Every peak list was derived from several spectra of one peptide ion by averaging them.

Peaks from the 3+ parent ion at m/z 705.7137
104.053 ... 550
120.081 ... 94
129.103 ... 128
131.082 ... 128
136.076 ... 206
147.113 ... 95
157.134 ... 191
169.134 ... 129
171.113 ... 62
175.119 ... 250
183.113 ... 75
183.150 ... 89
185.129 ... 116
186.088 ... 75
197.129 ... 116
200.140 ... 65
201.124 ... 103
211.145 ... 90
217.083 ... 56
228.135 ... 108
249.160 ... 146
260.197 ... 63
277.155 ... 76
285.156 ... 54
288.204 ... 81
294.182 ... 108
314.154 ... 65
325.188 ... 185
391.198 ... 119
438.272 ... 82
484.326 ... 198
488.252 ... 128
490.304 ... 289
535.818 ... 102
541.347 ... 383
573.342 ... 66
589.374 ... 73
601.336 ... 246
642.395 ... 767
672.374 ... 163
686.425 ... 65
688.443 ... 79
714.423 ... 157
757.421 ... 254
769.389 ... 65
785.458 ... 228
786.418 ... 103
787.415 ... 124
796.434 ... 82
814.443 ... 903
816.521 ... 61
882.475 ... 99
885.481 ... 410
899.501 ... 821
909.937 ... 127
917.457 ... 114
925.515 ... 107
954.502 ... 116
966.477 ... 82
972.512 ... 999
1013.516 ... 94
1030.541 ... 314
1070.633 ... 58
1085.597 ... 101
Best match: IPVQYLANMLSAGDTGPVLR
Confidence: 99%
Molecular formula: C94H155N25O28S
Explained intensity: 81%
From protein: Respiratory nitrate reductase 2 beta chain (narY, P19318)
Position in protein: 385-404
Species: Escherichia coli
Peak assignments:
- 104.053: imm M
- 136.076: imm Y
- 157.134: LA-CO internal
- 169.134: PV-CO internal
- 175.119: y1
- 183.113: LS-H2O internal
- 183.150: a2
- 185.129: LA internal
- 186.088: AN internal
- 197.129: PV internal
- 200.140: VQ-CO internal
- 201.124: LS internal
- 211.145: b2
- 217.083: DT internal
- 228.135: VQ internal
- 249.160: YL-CO internal
- 277.155: YL internal
- 288.204: y2
- 325.188: PVQ internal
- 391.198: VQY internal
- 438.272: b4
- 484.326: y4
- 488.252: PVQY internal
- 541.347: y5
- 573.342: a5
- 601.336: b5
- 642.395: y6
- 672.374: PVQYLA internal
- 686.425: a6
- 714.423: b6
- 757.421: y7
- 785.458: b7
- 796.434: y8-H2O
- 814.443: y8
- 882.475: b8-NH3
- 885.481: y9
- 899.501: b8
- 954.502: y10-H2O
- 972.512: y10
- 1013.516: b9-NH3
- 1030.541: b9
- 1085.597: y11

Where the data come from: Sample origin: Escherichia coli. Fragmentation method: HCD.